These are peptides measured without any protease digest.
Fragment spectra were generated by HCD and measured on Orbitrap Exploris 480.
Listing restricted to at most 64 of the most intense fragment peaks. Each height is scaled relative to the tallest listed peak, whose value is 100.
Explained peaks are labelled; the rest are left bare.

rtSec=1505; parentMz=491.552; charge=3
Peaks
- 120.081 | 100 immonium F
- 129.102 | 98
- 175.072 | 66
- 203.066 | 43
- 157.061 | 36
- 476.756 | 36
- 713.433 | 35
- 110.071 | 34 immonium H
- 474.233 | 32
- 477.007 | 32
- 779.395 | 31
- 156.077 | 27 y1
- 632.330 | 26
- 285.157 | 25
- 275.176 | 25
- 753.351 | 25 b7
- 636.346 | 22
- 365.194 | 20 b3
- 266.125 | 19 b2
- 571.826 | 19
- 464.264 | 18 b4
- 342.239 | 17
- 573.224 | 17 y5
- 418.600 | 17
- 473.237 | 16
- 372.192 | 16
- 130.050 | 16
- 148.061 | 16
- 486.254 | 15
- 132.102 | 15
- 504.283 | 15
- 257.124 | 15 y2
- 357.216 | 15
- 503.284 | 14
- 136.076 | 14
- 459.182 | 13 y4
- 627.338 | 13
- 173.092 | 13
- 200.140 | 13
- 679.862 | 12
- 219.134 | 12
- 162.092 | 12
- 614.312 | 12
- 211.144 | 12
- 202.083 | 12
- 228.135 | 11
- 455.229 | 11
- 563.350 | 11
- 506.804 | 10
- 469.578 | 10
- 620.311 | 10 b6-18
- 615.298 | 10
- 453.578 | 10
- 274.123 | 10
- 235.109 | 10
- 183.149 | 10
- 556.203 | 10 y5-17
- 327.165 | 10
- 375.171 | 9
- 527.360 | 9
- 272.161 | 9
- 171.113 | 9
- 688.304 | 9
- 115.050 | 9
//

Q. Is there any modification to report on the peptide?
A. None to report.

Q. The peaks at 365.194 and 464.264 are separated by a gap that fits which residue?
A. The spacing of 99.070 matches valine (V), whose residue mass is 99.068.

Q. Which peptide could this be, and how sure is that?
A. {"HQVVSSDFNSDTH": "99%"}

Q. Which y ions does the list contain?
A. y1, y2, y4 and y5.

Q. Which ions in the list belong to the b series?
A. b2, b3, b4 and b7.

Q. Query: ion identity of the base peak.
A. m/z 120.081 is assigned as immonium F, that is, the immonium ion of phenylalanine.